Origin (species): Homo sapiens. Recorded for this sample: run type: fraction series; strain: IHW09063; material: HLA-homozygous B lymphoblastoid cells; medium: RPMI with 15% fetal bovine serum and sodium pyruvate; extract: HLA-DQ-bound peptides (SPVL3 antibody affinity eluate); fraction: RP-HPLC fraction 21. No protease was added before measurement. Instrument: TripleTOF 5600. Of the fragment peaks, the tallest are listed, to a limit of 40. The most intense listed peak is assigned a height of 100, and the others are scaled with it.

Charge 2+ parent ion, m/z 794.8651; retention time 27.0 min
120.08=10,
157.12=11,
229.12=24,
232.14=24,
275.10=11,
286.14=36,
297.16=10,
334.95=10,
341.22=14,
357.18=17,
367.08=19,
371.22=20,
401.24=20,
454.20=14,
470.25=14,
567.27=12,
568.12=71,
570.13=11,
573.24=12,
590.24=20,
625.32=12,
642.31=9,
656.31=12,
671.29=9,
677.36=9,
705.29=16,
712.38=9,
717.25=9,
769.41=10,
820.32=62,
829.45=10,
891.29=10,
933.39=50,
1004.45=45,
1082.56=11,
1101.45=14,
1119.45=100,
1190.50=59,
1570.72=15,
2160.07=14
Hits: {"GLDLADALDDQDDGR": "confident, 99%"}
Modifications: none
Mass error: +9.1 ppm
Explained intensity: 59%
Bonds covered: 9 of 14
Taxon: Homo sapiens
Neutral mass: 1587.716 Da
Annotated peaks: y10 1119.45, y7 820.32, y11 1190.50, y8 933.39, y9 1004.45, b3 286.14, y2 232.14, internal LD 229.12, y5 590.24, y6 705.29, b5 470.25, y10-H2O 1101.45, b7 656.31, y5-NH3 573.24, b6-H2O 567.27, b8 769.41